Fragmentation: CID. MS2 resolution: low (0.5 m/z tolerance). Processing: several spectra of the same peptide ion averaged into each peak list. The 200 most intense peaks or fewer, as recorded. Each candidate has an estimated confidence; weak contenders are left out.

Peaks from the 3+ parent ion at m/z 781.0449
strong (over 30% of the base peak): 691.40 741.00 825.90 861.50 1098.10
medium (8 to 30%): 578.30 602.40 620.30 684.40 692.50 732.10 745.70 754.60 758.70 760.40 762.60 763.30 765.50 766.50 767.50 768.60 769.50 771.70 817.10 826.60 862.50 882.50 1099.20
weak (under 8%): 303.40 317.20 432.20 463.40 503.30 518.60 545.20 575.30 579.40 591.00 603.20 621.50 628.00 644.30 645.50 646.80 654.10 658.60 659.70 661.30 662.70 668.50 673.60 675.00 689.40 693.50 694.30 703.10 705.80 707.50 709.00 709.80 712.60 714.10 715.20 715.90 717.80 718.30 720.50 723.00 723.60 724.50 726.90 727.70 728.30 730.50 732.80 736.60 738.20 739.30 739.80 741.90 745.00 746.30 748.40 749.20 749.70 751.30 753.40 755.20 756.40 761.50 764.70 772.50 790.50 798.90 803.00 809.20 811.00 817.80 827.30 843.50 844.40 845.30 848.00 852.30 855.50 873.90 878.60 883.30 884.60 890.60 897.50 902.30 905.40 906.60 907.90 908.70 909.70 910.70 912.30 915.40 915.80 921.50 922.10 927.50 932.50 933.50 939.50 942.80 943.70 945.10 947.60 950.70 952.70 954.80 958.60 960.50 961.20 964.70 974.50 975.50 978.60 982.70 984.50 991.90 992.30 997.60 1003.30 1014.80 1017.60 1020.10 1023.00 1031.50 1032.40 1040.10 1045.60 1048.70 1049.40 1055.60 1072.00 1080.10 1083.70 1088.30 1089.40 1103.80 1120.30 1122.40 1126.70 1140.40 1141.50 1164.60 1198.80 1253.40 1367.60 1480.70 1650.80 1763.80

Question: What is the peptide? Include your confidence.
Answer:
1. EPFFVSGGDGM(ox)LNIAVIDC(cam)GVK: almost certain, 99%

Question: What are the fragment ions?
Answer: b_14++ at 741.00; y_8 at 861.50; b_21++ at 1098.10; b_16++ at 825.90; y_6 at 691.40; y_5 at 578.30; b_17++ at 882.50; b_15-H2O++ at 767.50; y_8 isotope at 862.50; b_14-H2O++ at 732.10; b_13++ at 684.40; b_5 at 620.30; b_5-H2O at 602.40; b_16-H2O++ at 817.10; y_6 isotope at 692.50; y_9 at 974.50; y_4 at 463.40; y_7 at 790.50; b_13 at 1367.60; b_6 at 707.50; b_16 at 1650.80; y_5 isotope at 579.40; b_14 at 1480.70

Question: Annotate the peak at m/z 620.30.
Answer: At m/z 620.30 the ion is b_5, which denotes the first 5 residues (EPFFV), charge 1+.